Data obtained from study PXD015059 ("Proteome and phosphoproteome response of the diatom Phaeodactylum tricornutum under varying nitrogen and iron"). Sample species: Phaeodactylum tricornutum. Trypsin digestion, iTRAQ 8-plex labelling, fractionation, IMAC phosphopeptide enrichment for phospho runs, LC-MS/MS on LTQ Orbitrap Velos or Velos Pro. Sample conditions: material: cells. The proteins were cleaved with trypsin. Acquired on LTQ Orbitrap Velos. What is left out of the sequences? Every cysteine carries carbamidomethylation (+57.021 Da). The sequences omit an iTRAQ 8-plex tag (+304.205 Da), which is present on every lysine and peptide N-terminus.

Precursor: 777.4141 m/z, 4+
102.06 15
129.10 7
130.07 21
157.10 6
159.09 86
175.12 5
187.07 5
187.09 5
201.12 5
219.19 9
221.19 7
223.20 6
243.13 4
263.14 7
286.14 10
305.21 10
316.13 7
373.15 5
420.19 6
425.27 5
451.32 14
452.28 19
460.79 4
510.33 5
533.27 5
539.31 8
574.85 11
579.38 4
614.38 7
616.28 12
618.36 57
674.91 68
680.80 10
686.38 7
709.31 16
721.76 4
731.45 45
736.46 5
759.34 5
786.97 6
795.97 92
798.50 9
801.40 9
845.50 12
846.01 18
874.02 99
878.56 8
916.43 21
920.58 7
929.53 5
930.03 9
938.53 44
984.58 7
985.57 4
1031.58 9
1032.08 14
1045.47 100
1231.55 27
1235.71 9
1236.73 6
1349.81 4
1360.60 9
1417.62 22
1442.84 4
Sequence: FSFDDEWEGVEIISEVAIEKR 99%
Molecular formula: C127[13C]14H216N32[15N]2O44; Calculated monoisotopic mass: 3105.6120 Da; Precursor mass error: +4.9 ppm; Backbone bonds with an ion: 19 of 20; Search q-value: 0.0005; Observed mass: 3105.627 Da; Residues the ladder does not order: E19-K20
Peak annotations: [(102.06, "imm E"), (129.10, "int GV-CO"), (157.10, "int GV"), (159.09, "imm W"), (175.12, "y1"), (187.07, "int EG"), (201.12, "int IS"), (243.13, "int EI"), (286.14, "int EGV"), (305.21, "cleaved tag"), (316.13, "int EW"), (373.15, "int WEG"), (425.27, "y4(2+)"), (452.28, "b1"), (460.79, "y5(2+)"), (510.33, "y6(2+)"), (539.31, "b2"), (574.85, "y7(2+)"), (618.36, "y8(2+)"), (674.91, "y9(2+)"), (686.38, "b3"), (731.45, "y10(2+)"), (736.46, "y3"), (786.97, "y11-H2O(2+)"), (795.97, "y11(2+)"), (801.40, "b4"), (845.50, "y12(2+)"), (846.01, "y12(2+)+i"), (874.02, "y13(2+)"), (916.43, "b5"), (920.58, "y5"), (929.53, "y14-H2O(2+)"), (930.03, "y14-H2O(2+)+i"), (938.53, "y14(2+)"), (1031.58, "y15(2+)"), (1032.08, "y15(2+)+i"), (1045.47, "b6"), (1231.55, "b7"), (1235.71, "y8"), (1360.60, "b8"), (1417.62, "b9")]